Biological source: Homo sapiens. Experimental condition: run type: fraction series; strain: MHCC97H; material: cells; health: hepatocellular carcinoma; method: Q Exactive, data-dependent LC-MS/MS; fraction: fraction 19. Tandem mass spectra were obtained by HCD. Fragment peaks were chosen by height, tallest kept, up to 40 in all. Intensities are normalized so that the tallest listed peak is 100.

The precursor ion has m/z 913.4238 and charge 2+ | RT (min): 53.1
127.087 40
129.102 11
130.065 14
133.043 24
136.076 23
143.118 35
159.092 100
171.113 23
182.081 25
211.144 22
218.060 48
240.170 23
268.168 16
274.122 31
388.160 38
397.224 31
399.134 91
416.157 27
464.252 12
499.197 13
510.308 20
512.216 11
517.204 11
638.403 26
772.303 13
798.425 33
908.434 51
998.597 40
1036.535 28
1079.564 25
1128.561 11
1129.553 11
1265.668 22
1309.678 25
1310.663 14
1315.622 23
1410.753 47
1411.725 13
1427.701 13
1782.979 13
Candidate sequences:
1. N(+0.98)GGWTSWKPLWLC(+57.02)GY (99%)
Modified residues: deamidation on N1 and carbamidomethylation on C13 | Theoretical neutral mass: 1824.8294 Da | Share of listed intensity explained: 48% | Organism: Homo sapiens | Stretches of unproven order: N1-W4, S6-W7, P9-L10, C13-G14
Assigned peaks:
- y1, 182.081
- y3, 399.134
- y4, 512.216
- y7, 908.434
- y8, 1036.535
- b4, 416.157
- b5, 517.204
- b10, 1128.561
- b12, 1427.701
- b5-H2O, 499.197
- b7-H2O, 772.303
- a4, 388.160
- int PLW, 397.224
- int PLWL, 510.308
- Imm-C(cam), 133.043
- Imm-Y, 136.076
- Imm-W, 159.092